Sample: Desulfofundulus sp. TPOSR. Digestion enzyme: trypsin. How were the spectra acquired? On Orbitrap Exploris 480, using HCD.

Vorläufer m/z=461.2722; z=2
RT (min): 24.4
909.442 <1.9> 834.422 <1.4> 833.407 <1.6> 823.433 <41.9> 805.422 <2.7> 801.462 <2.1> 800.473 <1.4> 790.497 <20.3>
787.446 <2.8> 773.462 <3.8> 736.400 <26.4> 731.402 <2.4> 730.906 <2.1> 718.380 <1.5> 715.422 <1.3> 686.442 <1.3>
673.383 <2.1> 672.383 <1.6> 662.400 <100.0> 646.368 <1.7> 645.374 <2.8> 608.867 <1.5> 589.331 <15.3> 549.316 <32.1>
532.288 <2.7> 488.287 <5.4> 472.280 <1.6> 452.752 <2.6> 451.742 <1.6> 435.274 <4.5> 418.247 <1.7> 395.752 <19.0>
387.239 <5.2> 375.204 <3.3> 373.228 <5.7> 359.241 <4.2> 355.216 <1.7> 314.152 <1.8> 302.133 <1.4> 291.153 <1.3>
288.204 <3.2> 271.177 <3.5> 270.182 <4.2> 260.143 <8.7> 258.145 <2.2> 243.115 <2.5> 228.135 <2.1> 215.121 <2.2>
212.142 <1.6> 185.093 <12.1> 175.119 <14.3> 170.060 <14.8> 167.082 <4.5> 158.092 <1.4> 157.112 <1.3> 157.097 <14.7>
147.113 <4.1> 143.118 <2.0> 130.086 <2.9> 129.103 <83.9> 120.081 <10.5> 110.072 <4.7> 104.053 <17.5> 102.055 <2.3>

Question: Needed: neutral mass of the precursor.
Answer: In daltons, 920.530, from (m/z − 1.00728) × 2.

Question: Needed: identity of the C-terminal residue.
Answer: Arginine (R).

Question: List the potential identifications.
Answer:
1. MKLNFLR (confidence 0.99)

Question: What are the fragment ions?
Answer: y5 (662.400), y4 (549.316), y6 (790.497), y6++ (395.752), immonium M (104.053), y1 (175.119), immonium F (120.081), b2 (260.143), b3 (373.228), internal LNFL (488.287), y6-NH3++ (387.239), y3 (435.274), y6-NH3 (773.462), y2-NH3 (271.177), internal LNF (375.204), y2 (288.204), y5-NH3 (645.374), y4-NH3 (532.288), b2-NH3 (243.115), internal LN (228.135), b3-H2O (355.216), y3-NH3 (418.247), y1-NH3 (158.092)

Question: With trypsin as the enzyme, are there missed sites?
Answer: 1, namely after K2.

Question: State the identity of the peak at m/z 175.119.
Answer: At m/z 175.119 the ion is y1, which denotes the last residue (R), charge 1+.

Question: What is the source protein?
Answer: histidine kinase (SAMN02745219_00661, A0A1M6CFJ7, Desulfofundulus thermosubterraneus), residues 1 to 7.